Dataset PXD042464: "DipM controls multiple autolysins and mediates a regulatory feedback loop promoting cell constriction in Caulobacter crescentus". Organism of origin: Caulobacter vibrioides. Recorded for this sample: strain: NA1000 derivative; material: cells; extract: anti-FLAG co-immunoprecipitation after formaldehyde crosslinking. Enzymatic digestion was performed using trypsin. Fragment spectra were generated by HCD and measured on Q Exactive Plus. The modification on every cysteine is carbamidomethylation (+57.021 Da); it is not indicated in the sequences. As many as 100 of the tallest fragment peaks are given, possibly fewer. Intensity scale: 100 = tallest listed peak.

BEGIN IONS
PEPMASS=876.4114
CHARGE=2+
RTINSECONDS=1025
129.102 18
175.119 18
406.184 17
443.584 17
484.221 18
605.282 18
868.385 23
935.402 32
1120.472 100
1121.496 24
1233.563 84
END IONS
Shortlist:
* KDFQLGQNSEAQACR (strong)
Mods: only the fixed ones | Formula: C71H114N24O26S | Calculated monoisotopic mass: 1750.8057 Da | Precursor mass error: +1.5 ppm | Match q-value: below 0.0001 | From protein: Tetratricopeptide repeat family protein (CCNA_00637, A0A0H3C7F7) | Location: 45-59 | Species: Caulobacter vibrioides | Observed mass: 1750.808 Da | Residues whose order the peaks leave open: K1-Q4, G6-Q7, N8-E10, A11-Q12, A13-C14
Peak annotations: 1120.472 -> y10, 1233.563 -> y11, 935.402 -> y8, 605.282 -> y5, 175.119 -> y1, 406.184 -> y3